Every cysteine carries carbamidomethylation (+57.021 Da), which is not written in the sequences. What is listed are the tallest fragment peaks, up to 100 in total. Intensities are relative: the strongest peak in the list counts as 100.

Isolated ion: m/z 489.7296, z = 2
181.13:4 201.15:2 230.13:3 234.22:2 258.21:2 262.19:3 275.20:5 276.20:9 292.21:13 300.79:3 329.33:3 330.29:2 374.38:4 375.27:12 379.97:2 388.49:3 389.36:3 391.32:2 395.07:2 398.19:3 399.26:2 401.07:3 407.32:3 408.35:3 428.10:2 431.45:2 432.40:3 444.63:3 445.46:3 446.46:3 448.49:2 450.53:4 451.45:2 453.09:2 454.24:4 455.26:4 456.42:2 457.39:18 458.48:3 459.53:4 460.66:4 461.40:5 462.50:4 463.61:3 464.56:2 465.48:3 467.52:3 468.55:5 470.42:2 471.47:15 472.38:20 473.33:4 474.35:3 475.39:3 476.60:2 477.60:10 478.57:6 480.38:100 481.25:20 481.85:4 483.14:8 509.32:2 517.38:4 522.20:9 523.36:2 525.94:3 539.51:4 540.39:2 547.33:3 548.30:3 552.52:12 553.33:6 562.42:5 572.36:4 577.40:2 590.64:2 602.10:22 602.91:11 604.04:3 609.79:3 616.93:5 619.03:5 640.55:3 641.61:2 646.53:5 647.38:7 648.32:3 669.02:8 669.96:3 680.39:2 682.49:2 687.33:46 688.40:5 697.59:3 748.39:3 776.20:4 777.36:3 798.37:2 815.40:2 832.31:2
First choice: YQDDPNVK
Confidence: very strong
Modifications: none | Elemental formula: C42H63N11O16 | Calculated mass: 977.4454 Da | Backbone bonds with an ion: 4 of 7 | Neutral mass: 977.445 Da | Residues whose order the peaks leave open: Y1-Q2, P5-V7
Ion assignments:
275.20: b_2-NH3+
292.21: b_2+
407.32: b_3+
457.39: y_4+
458.48: y_4+ 13C
480.38: parent-H2O++
522.20: b_4+
523.36: b_4+ 13C
572.36: y_5+
602.10: b_5-NH3+
602.91: b_5-NH3+ 13C
687.33: y_6+
688.40: y_6+ 13C
798.37: y_7-NH3+
832.31: b_7+

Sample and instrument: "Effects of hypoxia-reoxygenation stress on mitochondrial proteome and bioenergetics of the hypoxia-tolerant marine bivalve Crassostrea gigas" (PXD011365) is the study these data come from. The biological source of the sample is Magallana gigas. Gill mitochondria isolated; total proteins separated by 1D PAGE and in-gel trypsin digested (LTQ Orbitrap Classic), or phosphoproteins enriched with Pro-Q Diamond, short 1D PAGE cleanup, in-gel digestion, StageTips; C18 nanoLC, data-dependent CID MS/MS on LTQ Orbitrap Velos. The sample: material: gill mitochondria; extract: phosphoprotein-enriched mitochondrial proteins. Enzyme: trypsin. The fragment scans are low resolution (about ±0.5 m/z).